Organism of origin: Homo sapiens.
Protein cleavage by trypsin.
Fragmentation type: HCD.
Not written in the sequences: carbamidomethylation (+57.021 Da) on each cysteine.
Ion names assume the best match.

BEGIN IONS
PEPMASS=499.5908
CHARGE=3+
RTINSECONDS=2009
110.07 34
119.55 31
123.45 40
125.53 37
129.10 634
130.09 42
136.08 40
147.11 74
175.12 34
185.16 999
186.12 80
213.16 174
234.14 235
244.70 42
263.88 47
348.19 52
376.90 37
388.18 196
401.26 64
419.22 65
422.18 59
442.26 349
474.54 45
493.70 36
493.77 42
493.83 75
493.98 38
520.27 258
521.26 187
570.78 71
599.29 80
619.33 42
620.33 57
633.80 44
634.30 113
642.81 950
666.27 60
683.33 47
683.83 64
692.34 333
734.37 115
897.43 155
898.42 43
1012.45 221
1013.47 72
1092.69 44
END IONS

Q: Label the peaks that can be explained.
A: 147.11 (y1), 234.14 (y2), 348.19 (y3), 419.22 (y4), 520.27 (y5), 619.33 (y6), 734.37 (y7), 897.43 (y8), 1012.45 (y9), 570.78 (y10²⁺), 599.29 (y11²⁺), 642.81 (y12²⁺), 692.34 (y13²⁺), 213.16 (b2), 129.10 (y1-H2O), 130.09 (y1-NH3), 633.80 (y12-H2O²⁺), 634.30 (y12-NH3²⁺), 683.33 (y13-H2O²⁺), 683.83 (y13-NH3²⁺), 185.16 (a2), 186.12 (GK internal), 388.18 (SGKD internal), 136.08 (immonium Y)

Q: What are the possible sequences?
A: IVSGKDYN[Deamidated]VTANSK (confident, 98%)

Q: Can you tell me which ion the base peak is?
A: m/z 185.16 is labelled a2, which refers to the first 2 residues (IV), charge 1+, minus CO.

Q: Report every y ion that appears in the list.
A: y1, y2, y3, y4, y5, y6, y7, y8, y9, y10, y11, y12 and y13.

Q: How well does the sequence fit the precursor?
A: The calculated m/z is 499.5912, so the error is -0.8 ppm.